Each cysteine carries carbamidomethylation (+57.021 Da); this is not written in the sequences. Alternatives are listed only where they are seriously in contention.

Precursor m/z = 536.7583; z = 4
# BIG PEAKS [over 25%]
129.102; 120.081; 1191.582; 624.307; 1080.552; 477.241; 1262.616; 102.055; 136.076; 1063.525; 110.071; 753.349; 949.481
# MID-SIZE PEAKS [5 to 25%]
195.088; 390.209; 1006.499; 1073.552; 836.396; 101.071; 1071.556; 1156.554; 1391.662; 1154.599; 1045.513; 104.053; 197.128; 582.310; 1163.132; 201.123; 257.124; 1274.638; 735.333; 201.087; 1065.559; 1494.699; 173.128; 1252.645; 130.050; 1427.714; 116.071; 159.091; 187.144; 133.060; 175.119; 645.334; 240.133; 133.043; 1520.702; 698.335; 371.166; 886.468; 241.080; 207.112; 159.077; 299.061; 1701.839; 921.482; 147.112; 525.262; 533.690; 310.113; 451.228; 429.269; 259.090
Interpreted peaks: 120.081 immonium F; 1191.582 b12; 624.307 y6; 477.241 y5; 1262.616 b13; 102.055 y1-H2O; 1063.525 b11; 110.071 immonium H; 753.349 y7; 949.481 b9; 195.088 b2; 390.209 y4; 1006.499 b10; 836.396 b8; 101.071 immonium Q; 1391.662 b14; 1045.513 b11-H2O; 257.124 internal GQA; 735.333 y7-H2O; 201.087 internal EA; 1520.702 b15; 241.080 internal EE-H2O; 159.077 y2-H2O; 921.482 a9; 310.113 b3; 259.090 internal EE
Interpretation: GHDAVREALGGQAEEFSGRGT (0.99)
PTMs: none
Formula: C88H138N30O33
Calculated mass: 2143.0043 Da
Mass error: -0.1 ppm
Matched intensity: 57%
Bond coverage: 12 of 20
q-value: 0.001
Neutral mass: 2143.004 Da
Order taken from the database: G1-H2, A4-A8, G18-T21

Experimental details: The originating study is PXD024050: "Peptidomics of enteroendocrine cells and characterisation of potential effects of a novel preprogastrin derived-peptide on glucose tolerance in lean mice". Sample origin: Mus musculus. Peptidomics of mouse enteroendocrine cells (FACS-purified NeuroD1/YFP-positive cells), gastrointestinal tissue and primary intestinal culture supernatants to identify novel gut-derived peptides. Designs include regional comparison along the gut, basal versus forskolin/IBMX/glucose-stimulated secretion, and lean versus high fat diet-fed mice. Selected candidate peptides were then tested in vivo for effects on glucose tolerance. Take into account that no protease digestion was applied to these peptides. The peptides were measured on Q Exactive.